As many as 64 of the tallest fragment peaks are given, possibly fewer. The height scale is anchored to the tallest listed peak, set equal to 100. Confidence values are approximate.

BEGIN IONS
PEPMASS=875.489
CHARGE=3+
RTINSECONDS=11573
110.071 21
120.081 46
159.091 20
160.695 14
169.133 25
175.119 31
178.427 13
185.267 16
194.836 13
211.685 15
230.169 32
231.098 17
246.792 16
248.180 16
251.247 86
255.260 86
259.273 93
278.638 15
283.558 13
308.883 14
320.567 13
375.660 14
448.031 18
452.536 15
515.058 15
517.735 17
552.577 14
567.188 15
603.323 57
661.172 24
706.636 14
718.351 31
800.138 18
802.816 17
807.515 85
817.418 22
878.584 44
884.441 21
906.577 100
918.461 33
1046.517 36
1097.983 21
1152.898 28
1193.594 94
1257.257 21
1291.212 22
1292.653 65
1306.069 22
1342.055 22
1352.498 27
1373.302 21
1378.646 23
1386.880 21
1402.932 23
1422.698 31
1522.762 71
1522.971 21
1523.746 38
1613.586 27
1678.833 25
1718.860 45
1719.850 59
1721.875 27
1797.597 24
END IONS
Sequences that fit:
  [TMT6plex]-K[TMT6plex]YGVPVTEVFQTVDLWER: high, 99%
Modified residues: a TMT 6/10/11-plex tag on the N-terminus and a TMT 6/10/11-plex tag on K1
Monoisotopic mass: 2623.4416 Da
Intensity explained: 44%
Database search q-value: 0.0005
Protein: Transgelin (MGAL_10B015749, A0A8B6CXE7)
Residues: 78-95
Species: Mytilus galloprovincialis
Order taken from the database: K1-G3, P5-V6, T7-E8, L15-E17
Peaks accounted for: 120.081 (immonium F) | 159.091 (immonium W) | 175.119 (y1) | 230.169 (intact tag) | 603.323 (y4) | 718.351 (y5) | 807.515 (b3) | 817.418 (y6) | 878.584 (a4) | 906.577 (b4) | 918.461 (y7) | 1046.517 (y8) | 1193.594 (y9) | 1292.653 (y10) | 1522.762 (y12) | 1718.860 (y14) | 1719.850 (y14 M+1)

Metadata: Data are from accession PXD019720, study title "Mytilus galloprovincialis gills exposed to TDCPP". Species sampled: Mytilus galloprovincialis. Sample details: run type: fraction series; material: gills; mixed conditions: control, solvent control (acetone) and TDCPP 10 µg/L at 7 and 28 days; extract: high pH reversed-phase peptide fraction; fraction: fraction 6. The protease here was trypsin. MS used: LTQ Orbitrap Elite.